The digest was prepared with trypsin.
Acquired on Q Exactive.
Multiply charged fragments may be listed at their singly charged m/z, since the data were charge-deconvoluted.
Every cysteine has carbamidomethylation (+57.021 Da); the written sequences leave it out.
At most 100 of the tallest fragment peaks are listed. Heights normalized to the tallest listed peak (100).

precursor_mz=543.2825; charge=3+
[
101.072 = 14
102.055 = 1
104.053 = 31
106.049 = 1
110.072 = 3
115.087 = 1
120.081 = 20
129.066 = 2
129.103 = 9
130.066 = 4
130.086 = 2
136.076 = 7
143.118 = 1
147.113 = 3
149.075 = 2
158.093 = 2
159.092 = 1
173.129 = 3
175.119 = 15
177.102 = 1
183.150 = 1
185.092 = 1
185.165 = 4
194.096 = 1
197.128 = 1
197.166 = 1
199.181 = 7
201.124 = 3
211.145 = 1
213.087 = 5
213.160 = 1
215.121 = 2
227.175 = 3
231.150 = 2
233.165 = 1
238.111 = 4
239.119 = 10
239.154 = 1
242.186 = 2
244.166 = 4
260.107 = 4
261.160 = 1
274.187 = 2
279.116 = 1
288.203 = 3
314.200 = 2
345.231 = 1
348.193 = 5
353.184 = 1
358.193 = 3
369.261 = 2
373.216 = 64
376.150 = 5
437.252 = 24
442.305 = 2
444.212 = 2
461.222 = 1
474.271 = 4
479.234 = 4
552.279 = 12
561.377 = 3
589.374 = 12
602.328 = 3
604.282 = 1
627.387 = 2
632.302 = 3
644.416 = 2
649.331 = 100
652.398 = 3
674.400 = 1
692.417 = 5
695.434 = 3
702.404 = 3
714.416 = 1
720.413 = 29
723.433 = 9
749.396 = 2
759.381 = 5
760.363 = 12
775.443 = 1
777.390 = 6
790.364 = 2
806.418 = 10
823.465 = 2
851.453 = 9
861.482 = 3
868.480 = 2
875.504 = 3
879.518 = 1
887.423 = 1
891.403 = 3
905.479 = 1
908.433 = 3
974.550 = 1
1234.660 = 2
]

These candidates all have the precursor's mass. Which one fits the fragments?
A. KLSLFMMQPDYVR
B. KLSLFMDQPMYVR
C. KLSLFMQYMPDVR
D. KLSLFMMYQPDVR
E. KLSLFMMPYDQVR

A, i.e. KLSLFMMQPDYVR. Compare the matched b and y ions: 12 for A, 8 for B, 7 for C, 9 for D and 9 for E.

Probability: 99%
Identified fragments: y_5 = 649.331 | imm(M) = 104.053 | b_6 = 720.413 | y_3 = 437.252 | imm(F) = 120.081 | y_1 = 175.119 | imm(Q) = 101.072 | y_4 = 552.279 | y_6-NH3 = 760.363 | b_5 = 589.374 | b_7 = 851.453 | imm(Y) = 136.076 | y_6 = 777.390 | y_6-H2O = 759.381 | internal-SLF = 348.193 | internal-PDY = 376.150 | internal-PD = 213.087 | a_6 = 692.417 | internal-MQ = 260.107 | internal-SLFM = 479.234 | y_7 = 908.433 | internal-LS = 201.124 | internal-LS-CO = 173.129 | y_7-NH3 = 891.403 | y_5-NH3 = 632.302 | a_5 = 561.377 | b_6-H2O = 702.404 | y_1-NH3 = 158.093 | y_2 = 274.187 | b_4 = 442.305 | b_2 = 242.186 | internal-LF = 261.160 | internal-FM = 279.116 | internal-PD-CO = 185.092 | internal-LF-CO = 233.165